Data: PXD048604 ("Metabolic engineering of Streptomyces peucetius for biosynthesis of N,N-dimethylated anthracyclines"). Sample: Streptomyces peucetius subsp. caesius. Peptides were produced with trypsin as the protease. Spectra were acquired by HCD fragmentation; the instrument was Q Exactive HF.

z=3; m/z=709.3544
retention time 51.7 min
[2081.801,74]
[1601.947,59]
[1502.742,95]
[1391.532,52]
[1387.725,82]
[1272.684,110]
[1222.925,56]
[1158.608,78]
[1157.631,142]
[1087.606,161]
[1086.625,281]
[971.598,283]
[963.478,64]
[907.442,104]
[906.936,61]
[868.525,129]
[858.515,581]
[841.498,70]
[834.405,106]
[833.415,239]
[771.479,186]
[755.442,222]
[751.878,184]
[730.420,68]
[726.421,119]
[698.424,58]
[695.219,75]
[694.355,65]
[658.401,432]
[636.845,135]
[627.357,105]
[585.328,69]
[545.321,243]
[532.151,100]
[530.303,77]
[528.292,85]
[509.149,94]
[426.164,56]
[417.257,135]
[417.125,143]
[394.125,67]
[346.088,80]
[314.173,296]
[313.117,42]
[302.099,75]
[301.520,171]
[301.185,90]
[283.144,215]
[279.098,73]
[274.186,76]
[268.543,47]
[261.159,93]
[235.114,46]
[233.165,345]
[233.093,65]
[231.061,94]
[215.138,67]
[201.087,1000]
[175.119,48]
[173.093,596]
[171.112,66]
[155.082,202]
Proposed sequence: AELFYDDDADLSIIQNRK (99%)
Modifications: none | Elemental formula: C93H144N24O33 | Bond coverage: 13 of 17 | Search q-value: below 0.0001 | Taxon: Streptomyces peucetius | Neutral mass: 2125.041 Da | Order taken from the database: A1-E2, D8-A9, N16-K18
Labelled peaks:
a2+ 173.093
b2+ 201.087
int(DD) 231.061
int(LF-CO) 233.165
int(LF) 261.159
int(YD) 279.098
int(DDA) 302.099
b3+ 314.173
int(DDD) 346.088
int(YDD) 394.125
int(DDDA) 417.125
y3+ 417.257
int(FYD) 426.164
int(YDDD) 509.149
y4-NH3+ 528.292
y4+ 545.321
y11++ 636.845
y5+ 658.401
y12++ 694.355
y13++ 751.878
y6+ 771.479
y14++ 833.415
y7-NH3+ 841.498
y7+ 858.515
y15++ 906.936
y15++ iso1 907.442
y16++ 963.478
y8+ 971.598
y9+ 1086.625
y11+ 1272.684
y12+ 1387.725
y13+ 1502.742